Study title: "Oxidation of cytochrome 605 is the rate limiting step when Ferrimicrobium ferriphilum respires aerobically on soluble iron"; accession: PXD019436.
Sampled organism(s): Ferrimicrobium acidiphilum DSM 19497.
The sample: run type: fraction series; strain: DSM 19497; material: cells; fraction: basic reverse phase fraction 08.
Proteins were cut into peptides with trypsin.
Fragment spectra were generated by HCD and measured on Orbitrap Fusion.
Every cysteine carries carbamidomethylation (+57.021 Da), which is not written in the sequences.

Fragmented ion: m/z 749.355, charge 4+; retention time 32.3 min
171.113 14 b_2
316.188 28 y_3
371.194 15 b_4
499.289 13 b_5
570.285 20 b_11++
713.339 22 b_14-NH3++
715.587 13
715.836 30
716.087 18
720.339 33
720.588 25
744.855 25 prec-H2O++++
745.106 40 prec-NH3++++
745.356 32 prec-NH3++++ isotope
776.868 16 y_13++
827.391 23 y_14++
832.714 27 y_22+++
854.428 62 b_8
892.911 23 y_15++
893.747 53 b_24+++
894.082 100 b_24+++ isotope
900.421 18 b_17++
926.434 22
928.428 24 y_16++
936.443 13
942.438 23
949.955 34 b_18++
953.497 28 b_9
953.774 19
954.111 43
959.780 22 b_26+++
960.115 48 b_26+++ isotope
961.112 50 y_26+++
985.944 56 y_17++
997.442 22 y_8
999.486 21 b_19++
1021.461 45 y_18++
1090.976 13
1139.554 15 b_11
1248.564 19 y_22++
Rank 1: LGEAKPEEVADAMTHYGVVYEHHDPTV
Match probability: 99%
Other possibilities: none found
Chemical formula: C132H196N34O44S
Calculated monoisotopic mass: 2993.3865 Da
Matched intensity: 78%
Cleavages seen: 16 of 26
Species: Ferrimicrobium acidiphilum
Observed mass: 2993.391 Da
Order not shown by the fragments: E3-A4, P6-E8, H15-G17, Y20-D24, P25-T26